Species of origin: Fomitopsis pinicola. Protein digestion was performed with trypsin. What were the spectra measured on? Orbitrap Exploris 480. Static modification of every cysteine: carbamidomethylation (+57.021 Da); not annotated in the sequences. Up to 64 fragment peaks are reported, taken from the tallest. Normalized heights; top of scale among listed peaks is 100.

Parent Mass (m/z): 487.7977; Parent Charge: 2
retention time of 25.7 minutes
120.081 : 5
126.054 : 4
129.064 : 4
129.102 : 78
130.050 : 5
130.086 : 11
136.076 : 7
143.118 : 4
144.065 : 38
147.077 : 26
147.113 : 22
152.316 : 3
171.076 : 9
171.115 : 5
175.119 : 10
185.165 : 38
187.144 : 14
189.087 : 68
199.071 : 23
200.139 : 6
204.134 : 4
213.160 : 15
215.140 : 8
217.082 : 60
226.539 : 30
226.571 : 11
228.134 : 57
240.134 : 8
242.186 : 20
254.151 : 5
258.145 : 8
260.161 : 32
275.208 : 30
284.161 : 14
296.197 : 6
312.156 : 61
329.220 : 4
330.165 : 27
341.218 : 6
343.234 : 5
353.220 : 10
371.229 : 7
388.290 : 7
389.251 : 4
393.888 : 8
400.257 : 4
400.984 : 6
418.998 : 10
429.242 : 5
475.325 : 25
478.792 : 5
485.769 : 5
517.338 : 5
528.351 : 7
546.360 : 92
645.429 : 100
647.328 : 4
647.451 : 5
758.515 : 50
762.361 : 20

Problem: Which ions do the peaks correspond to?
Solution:
147.113  y1 +K
275.208  y2 +K
388.290  y3 +L
475.325  y4 +S
546.360  y5 +A
645.429  y6 +V
758.515  y7 +L
217.082  b2 +DT
330.165  b3 +L
129.102  y1-H2O
130.086  y1-NH3
528.351  y5-H2O
199.071  b2-H2O
312.156  b3-H2O
189.087  a2
478.792  prec-H2O++
185.165  internal LV-CO
187.144  internal TL-CO
213.160  internal LV
215.140  internal TL
240.134  internal VAS-H2O
242.186  internal LK
258.145  internal VAS
329.220  internal SLK
371.229  internal LVAS
400.257  internal ASLK

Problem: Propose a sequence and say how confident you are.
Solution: DTLVASLKK - confident, 99%

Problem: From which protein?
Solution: NADP-dependent oxidoreductase domain-containing protein (FOMPIDRAFT_1024563, S8DZX5, Fomitopsis schrenkii), residues 88 to 96.